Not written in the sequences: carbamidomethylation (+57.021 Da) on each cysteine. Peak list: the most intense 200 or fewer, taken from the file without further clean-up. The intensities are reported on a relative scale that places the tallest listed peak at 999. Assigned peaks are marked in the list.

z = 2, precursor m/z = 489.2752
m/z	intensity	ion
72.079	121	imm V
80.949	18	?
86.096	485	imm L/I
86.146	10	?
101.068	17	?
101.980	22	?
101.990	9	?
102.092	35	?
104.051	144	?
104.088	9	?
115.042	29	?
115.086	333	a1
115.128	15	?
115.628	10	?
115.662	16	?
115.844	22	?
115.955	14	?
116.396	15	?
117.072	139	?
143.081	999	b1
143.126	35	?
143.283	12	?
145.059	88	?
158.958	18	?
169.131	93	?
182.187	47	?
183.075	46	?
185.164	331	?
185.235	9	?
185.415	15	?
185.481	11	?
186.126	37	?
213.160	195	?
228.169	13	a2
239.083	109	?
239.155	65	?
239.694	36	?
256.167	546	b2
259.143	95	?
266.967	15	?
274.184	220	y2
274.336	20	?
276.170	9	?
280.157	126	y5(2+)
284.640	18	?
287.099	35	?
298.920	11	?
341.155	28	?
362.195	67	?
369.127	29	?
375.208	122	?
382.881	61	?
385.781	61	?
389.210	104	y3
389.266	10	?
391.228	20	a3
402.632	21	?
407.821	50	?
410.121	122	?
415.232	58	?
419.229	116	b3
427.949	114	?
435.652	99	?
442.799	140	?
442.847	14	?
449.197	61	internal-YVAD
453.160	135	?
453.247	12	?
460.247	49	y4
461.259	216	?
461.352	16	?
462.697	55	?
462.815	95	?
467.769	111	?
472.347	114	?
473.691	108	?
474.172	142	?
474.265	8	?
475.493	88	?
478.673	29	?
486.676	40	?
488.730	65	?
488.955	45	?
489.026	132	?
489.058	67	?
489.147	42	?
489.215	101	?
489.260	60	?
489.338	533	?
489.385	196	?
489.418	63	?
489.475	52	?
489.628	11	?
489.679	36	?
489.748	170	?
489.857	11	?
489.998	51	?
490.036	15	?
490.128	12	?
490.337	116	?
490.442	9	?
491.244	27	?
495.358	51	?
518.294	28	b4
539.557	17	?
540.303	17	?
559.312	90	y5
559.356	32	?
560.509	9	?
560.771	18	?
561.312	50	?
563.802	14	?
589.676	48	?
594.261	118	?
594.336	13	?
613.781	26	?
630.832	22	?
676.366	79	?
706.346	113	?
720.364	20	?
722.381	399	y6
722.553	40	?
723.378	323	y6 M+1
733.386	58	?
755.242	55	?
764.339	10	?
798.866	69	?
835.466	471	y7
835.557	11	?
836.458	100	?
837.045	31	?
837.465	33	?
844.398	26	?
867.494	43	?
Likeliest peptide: (carb)-VLYVADVR (85%); else another sequence or form (15%)
Monoisotopic mass: 976.5342 Da
Precursor mass error: +1.7 ppm
Bond coverage: 6 of 7
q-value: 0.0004
Taxon: Haloferax mediterranei
Measured neutral mass: 976.536 Da

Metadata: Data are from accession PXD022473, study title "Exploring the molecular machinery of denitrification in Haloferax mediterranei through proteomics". Source organism: Haloferax mediterranei ATCC 33500. Cleaved with trypsin. Spectra were acquired by CID fragmentation.